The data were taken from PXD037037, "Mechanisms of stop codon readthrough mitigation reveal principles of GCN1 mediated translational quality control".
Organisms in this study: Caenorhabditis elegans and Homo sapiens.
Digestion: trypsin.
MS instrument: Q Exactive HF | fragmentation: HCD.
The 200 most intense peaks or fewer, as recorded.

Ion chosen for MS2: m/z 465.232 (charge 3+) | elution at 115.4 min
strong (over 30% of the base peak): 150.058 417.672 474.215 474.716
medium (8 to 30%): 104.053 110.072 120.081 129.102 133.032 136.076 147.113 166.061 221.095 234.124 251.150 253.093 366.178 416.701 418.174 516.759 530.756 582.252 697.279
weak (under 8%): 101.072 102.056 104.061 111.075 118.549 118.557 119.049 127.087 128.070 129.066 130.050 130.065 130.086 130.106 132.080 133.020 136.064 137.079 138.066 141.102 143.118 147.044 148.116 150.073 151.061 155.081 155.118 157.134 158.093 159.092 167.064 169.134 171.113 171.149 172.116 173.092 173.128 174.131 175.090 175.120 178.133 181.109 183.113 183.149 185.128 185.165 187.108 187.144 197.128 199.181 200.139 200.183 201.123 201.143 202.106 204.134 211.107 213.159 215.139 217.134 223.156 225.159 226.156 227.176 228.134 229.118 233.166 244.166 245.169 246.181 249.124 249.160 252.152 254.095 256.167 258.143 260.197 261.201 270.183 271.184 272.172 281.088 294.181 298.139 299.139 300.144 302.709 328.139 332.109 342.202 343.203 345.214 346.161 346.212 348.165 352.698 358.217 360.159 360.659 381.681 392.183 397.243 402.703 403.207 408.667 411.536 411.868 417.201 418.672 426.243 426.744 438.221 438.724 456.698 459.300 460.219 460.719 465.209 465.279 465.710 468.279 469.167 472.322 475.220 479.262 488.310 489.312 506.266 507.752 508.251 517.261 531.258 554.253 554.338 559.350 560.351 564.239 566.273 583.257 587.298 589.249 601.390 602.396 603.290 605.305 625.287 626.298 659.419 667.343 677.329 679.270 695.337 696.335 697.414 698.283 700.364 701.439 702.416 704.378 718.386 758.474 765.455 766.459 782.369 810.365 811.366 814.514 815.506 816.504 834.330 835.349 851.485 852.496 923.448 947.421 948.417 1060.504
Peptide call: IHDSEIHDLLAM
Match confidence: 0.99
Lower-ranked matches: none
Mods: none
Chemical formula: C60H96N16O20S
Share of listed intensity explained: 49%
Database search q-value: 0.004
Termini: one end was not made by the enzyme
What each peak is:
102.056,Imm-E
104.053,Imm-M
110.072,Imm-H
111.075,Imm-H isotope
150.058,y1
151.061,y1 isotope
157.134,internal LA-CO
185.128,internal LA
199.181,internal LL-CO
200.183,internal LL-CO isotope
201.123,internal DL-CO
221.095,y2
223.156,a2
227.176,internal LL
229.118,internal DL
251.150,b2
252.152,b2 isotope
253.093,internal HD
254.095,internal HD isotope
332.109,internal DSE
342.202,internal DLL
343.203,internal DLL isotope
366.178,b3
416.701,b7^2
417.201,b7^2 isotope
469.167,internal HDSE
474.215,b8^2
474.716,b8^2 isotope
475.220,b8^2 2nd isotope
479.262,internal IHDL
530.756,b9^2
531.258,b9^2 isotope
554.253,a5
564.239,b5-H2O
582.252,b5
583.257,b5 isotope
587.298,b10^2
667.343,a6
677.329,b6-H2O
695.337,b6
696.335,b6 isotope
947.421,b8
948.417,b8 isotope
1060.504,b9